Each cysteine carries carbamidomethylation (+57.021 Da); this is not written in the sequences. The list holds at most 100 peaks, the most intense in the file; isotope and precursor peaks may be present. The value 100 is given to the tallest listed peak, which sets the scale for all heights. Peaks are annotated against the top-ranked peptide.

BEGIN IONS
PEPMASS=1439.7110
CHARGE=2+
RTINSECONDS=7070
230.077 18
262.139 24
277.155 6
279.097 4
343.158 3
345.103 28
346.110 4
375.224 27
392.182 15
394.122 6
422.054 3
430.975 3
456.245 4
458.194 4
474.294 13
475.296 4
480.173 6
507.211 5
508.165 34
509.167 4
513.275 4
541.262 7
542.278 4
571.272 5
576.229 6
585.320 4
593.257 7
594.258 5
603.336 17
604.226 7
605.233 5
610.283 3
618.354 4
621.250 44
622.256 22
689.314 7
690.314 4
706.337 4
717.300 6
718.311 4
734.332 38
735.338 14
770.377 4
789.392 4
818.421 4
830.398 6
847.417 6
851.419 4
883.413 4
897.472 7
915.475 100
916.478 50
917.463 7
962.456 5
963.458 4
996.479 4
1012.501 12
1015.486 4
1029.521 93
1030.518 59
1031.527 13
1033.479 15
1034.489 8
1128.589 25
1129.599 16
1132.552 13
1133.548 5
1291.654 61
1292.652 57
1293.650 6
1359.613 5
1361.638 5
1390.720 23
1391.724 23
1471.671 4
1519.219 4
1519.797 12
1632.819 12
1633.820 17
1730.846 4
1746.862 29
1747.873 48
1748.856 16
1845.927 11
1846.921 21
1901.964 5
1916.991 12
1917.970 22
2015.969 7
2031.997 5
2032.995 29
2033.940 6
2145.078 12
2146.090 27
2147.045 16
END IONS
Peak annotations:
y2 +DK: 262.139
y3 +I: 375.224
y4 +V: 474.294
y5 +E: 603.336
y7 +TN: 818.421
y8 +P: 915.475
y9 +N: 1029.521
y10 +V: 1128.589
y11 +Y: 1291.654
y12 +V: 1390.720
y14 +NQ: 1632.819
y15 +N: 1746.862
y16 +V: 1845.927
y18 +DA: 2031.997
y19 +L: 2145.078
b2 +ND: 230.077
b3 +D: 345.103
b4 +Y: 508.165
b5 +L: 621.250
b6 +I: 734.332
b7 +L: 847.417
b9 +DA: 1033.479
b10 +V: 1132.552
y5-H2O: 585.320
y8-H2O: 897.472
y9-NH3: 1012.501
b5-NH3: 604.226
b6-NH3: 717.300
b7-NH3: 830.398
b13-NH3: 1471.671
a4: 480.173
a5: 593.257
a6: 706.337
internal-YL: 277.155
internal-DY: 279.097
internal-NEV: 343.158
internal-DYL: 392.182
internal-DDY: 394.122
internal-NEVI: 456.245
internal-DDYL: 507.211
internal-PTNEV: 541.262
b3 iso1: 346.110
y4 iso1: 475.296
b4 iso1: 509.167
a5 iso1: 594.258
b5-NH3 iso1: 605.233
b5 iso1: 622.256
b6 iso1: 735.338
y8 iso1: 916.478
y9 iso1: 1030.518
y9 iso2: 1031.527
b9 iso1: 1034.489
y10 iso1: 1129.599
b10 iso1: 1133.548
y11 iso1: 1292.652
y11 iso2: 1293.650
y12 iso1: 1391.724
y14 iso1: 1633.820
y15 iso1: 1747.873
y16 iso1: 1846.921
y19 iso1: 2146.090
Call: NDDYLILDAVNNQVYVNPTNEVIDK [near certain, 99%]
PTMs: none
Chemical formula: C126H196N32O45
Calculated mass: 2877.4032 Da
Precursor error: +1.5 ppm
Intensity explained: 83%
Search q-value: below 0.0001
Protein match: Phosphoenolpyruvate-protein phosphotransferase (ptsI, P08839)
Position in protein: 214-238

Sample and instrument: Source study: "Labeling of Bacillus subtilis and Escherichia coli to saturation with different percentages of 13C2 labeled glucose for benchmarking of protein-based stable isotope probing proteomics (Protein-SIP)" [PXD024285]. The study's record names Escherichia coli and Bacillus subtilis subsp. subtilis 6051-HGW. Conditions of this sample: strain: K12; material: cells; medium: M9 minimal medium with glucose; treatment: glucose-2-13C labeling; dose: 0% 13C2 glucose (natural abundance). For digestion, trypsin was used. Acquired on Q Exactive Plus with HCD.